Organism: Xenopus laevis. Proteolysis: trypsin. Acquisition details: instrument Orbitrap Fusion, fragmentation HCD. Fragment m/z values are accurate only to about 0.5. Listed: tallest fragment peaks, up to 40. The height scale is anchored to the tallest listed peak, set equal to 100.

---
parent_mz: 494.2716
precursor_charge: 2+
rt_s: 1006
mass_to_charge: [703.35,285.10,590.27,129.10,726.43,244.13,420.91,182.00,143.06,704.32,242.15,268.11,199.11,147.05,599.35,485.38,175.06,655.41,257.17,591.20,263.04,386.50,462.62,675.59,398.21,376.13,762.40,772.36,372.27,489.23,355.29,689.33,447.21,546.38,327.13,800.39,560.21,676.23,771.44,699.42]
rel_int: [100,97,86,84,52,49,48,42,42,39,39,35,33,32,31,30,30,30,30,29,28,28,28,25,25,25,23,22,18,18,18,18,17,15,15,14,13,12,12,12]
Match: FHITIGGSR
Assignment confidence: 99%
Next best: -
Modifications: none | Chemical formula: C44H70N14O12 | Theoretical neutral mass: 986.5298 Da | Precursor error: -1.1 ppm | Intensity explained: 45% | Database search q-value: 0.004 | Measured neutral mass: 986.529 Da
Annotated peaks:
y1	175.06
y4	376.13
y5	489.23
y6	590.27
y7	703.35
y8++	420.91
b2	285.10
b3	398.21
b7	726.43
a2	257.17
parent-H2O++	485.38
y6 M+1	591.20
y7 M+1	704.32